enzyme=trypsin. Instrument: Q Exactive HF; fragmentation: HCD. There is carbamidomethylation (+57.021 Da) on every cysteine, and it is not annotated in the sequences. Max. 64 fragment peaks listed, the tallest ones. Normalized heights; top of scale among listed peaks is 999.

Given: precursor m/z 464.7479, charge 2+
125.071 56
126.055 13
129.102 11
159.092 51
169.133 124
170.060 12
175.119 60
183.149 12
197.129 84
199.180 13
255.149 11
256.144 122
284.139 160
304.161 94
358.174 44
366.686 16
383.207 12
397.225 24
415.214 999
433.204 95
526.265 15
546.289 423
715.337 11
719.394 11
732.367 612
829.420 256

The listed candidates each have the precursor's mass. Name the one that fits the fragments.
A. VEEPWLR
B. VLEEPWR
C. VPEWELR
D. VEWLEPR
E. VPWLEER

Chosen: E (VPWLEER). Counting the matched b and y ions gives 3 for A, 3 for B, 6 for C, 3 for D and 10 for E.

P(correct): 99%
Matched peaks: imm. W (159.092), a2 (169.133), y1 (175.119), b2 (197.129), int(PW-CO) (256.144), int(PW) (284.139), y2 (304.161), y5-NH3++ (358.174), y5++ (366.686), b3 (383.207), int(PWL) (397.225), y6++ (415.214), y3 (433.204), int(PWLE) (526.265), y4 (546.289), y5-NH3 (715.337), y5 (732.367), y6 (829.420)